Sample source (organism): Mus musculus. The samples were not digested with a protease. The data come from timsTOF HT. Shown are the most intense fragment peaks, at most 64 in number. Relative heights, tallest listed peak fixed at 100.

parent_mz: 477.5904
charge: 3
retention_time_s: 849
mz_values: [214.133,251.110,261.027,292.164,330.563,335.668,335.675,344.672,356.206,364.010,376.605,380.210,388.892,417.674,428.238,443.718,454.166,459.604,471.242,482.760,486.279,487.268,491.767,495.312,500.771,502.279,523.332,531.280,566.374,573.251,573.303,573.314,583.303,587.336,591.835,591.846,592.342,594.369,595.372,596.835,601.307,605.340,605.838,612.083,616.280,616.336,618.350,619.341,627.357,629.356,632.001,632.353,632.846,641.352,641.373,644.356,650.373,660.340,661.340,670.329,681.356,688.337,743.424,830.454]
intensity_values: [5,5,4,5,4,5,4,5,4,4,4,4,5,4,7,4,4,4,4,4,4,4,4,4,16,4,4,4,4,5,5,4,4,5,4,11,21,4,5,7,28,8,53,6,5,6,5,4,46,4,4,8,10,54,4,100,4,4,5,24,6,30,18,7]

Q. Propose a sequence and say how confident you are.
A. AQRSGTSVGRPLAM
Assignment confidence: 99%

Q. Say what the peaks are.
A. 335.668 (b7-H2O++), 344.672 (b7++), 356.206 (b3+), 491.767 (b10-H2O++), 500.771 (b10++), 573.314 (a6+), 583.303 (b6-H2O+), 587.336 (y5+), 596.835 (b12-H2O++), 601.307 (b6+), 605.838 (b12++), 616.336 (y12++), 632.353 (b13-H2O++), 632.846 (b13-NH3++), 641.352 (b13++), 644.356 (y6+), 660.340 (a7+), 670.329 (b7-H2O+), 688.337 (b7+), 743.424 (y7+), 830.454 (y8+)

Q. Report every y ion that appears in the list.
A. y5, y6, y7, y8 and y12.